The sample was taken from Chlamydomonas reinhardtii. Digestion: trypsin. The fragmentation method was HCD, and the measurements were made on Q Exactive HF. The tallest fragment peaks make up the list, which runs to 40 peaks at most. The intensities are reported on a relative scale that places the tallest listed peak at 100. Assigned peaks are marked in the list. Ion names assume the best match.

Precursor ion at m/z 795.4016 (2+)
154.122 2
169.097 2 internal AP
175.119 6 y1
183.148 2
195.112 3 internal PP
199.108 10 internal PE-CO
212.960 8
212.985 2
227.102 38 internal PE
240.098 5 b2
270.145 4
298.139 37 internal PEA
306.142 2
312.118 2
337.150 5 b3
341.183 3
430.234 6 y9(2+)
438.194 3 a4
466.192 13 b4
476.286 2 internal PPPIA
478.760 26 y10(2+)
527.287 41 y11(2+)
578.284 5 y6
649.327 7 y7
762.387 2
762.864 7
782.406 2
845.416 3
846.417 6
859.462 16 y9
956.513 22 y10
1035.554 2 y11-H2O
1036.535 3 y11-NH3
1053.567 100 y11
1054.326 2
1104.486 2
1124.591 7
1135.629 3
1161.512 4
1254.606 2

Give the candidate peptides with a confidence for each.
{"[Gln->pyro-Glu]-QQPEAPPPIASSSAAR": 0.99}

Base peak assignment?
At m/z 1053.567 the ion is y11, which denotes the last 11 residues (PPPIASSSAAR), charge 1+.